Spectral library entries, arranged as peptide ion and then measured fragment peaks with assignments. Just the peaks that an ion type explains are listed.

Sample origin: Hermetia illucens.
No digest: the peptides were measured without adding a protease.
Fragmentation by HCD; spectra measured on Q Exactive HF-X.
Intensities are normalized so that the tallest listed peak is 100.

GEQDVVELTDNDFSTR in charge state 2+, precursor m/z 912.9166
159.076 11 a2
175.119 23 y1
187.072 28 b2
215.102 6 int. DV
240.098 7 int. EQ-H2O
244.093 39 int. QD
258.109 7 int. EQ
315.131 20 b3
343.163 13 int. QDV
363.197 10 y3
412.148 9 b4-H2O
413.134 6 b4-NH3
430.158 43 b4
501.231 19 a5
510.268 34 y4
511.214 11 b5-H2O
529.226 28 b5
610.287 6 b6-H2O
625.298 8 y5
628.294 10 b6
739.342 35 y6
854.365 28 y7
955.412 70 y8
1050.483 6 y9-H2O
1068.493 58 y9
1179.536 16 y10-H2O
1180.520 9 y10-NH3
1197.537 97 y10
1279.592 8 y11-NH3
1296.609 100 y11
1395.672 15 y12
1510.695 18 y13
Confidence in the match: confident, 99%

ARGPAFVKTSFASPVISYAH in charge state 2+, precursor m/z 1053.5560
156.077 100 y1
169.097 19 int. PA
209.103 9 y2-H2O
227.114 44 y2
310.213 7 int. PVI
390.176 18 y3
397.245 5 int. SPVI
477.209 44 y4
786.418 27 y7
873.447 20 y8
928.537 10 b9
944.489 16 y9
1044.549 5 parent-H2O++
1045.035 7 parent-NH3++
1091.563 15 y10
1144.614 5 b11-H2O
1178.594 24 y11
1279.632 33 y12
1302.687 5 b13-H2O
1320.698 14 b13
1389.727 6 y13-H2O
1407.727 36 y13
1506.795 17 y14
1653.865 15 y15
1724.882 10 y16
Confidence in the match: confident, 98%

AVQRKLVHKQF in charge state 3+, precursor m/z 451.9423
101.071 15 imm. Q
110.072 25 imm. H
120.081 100 imm. F
143.118 97 a2
166.086 33 y1
171.113 20 b2
185.165 13 int. LV-CO
213.160 7 int. LV
237.136 8 int. VH
266.162 24 int. HK
276.135 18 y2-H2O
277.117 17 y2-NH3
280.153 8 y4++
294.146 6 y2
339.725 11 b6-H2O++
348.730 12 b6++
394.220 5 int. HKQ
413.262 13 int. QRK
422.240 12 y3
428.266 6 y10+++
466.794 24 b8++
493.292 7 int. VHKQ
530.842 29 b9++
583.366 18 b5
583.843 8 y9-NH3++
585.870 9 b10-H2O++
586.360 9 b10-NH3++
592.357 17 y9++
594.876 7 b10++
696.455 7 b6
795.526 7 b7
932.582 7 b8
Confidence in the match: confident, 99%

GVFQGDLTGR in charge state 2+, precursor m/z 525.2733
84.045 8 imm. Q-NH3
86.097 100 imm. L/I
88.040 4 imm. D
101.071 6 imm. Q
112.088 4 imm. R-NH3
120.081 82 imm. F
129.102 42 a2
157.097 10 b2
175.119 11 y1
215.139 16 int. LT
232.142 6 y2
276.134 18 int. FQ
304.165 6 b3
333.189 5 y3
364.688 7 y7-H2O++
446.270 14 y4
561.291 7 y5
618.321 53 y6
729.357 11 y7-NH3
746.373 16 y7
893.448 6 y8
Confidence in the match: confident, 99%